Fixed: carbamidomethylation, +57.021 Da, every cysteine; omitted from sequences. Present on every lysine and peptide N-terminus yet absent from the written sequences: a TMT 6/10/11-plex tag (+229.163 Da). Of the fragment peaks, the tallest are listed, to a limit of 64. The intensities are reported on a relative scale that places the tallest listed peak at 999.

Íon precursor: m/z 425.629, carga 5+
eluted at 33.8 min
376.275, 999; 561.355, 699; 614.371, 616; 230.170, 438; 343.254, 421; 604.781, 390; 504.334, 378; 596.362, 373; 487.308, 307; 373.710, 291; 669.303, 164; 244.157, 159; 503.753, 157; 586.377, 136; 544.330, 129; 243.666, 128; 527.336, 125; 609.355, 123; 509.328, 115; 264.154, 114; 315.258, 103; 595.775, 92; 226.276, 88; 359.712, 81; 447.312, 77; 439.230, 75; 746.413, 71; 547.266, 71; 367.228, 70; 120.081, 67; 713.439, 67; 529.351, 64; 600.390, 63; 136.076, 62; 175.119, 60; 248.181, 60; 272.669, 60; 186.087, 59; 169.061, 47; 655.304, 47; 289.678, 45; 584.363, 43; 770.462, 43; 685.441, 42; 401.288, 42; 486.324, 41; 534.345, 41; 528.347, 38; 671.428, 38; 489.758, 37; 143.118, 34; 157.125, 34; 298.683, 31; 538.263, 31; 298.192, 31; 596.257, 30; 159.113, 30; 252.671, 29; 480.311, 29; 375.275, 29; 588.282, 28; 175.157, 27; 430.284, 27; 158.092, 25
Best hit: HIEHMESDELGLQK, 0.99
Molecular formula: C86[13C]8H152N22[15N]2O29S; Theoretical neutral mass: 2123.1087 Da; Cleavages seen: 11 of 13; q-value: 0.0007
Identified fragments: 376.275 = y1 +K, 504.334 = y2 +Q, 252.671 = y2²⁺, 367.228 = b1 +H, 480.311 = b2 +I, 609.355 = b3 +E, 746.413 = b4 +H, 373.710 = b4²⁺, 439.230 = b5²⁺ +M, 503.753 = b6²⁺ +E, 547.266 = b7²⁺ +S, 604.781 = b8²⁺ +D, 669.303 = b9²⁺ +E, 486.324 = y2-H2O, 487.308 = y2-NH3, 244.157 = y2-NH3²⁺, 600.390 = y3-NH3, 538.263 = b7-H2O²⁺, 595.775 = b8-H2O²⁺, 230.170 = cleaved tag

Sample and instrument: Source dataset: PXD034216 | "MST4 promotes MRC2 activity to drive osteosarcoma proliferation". The specimen is from Homo sapiens. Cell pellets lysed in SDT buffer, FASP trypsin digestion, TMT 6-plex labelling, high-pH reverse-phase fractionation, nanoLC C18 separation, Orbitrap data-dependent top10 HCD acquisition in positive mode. The sample: strain: SaOS-2; material: osteosarcoma cells; tmt mix: MST4 overexpression and empty vector control, three replicates each. Digestion protease: trypsin. Instrument: Orbitrap Fusion (fragmentation by HCD).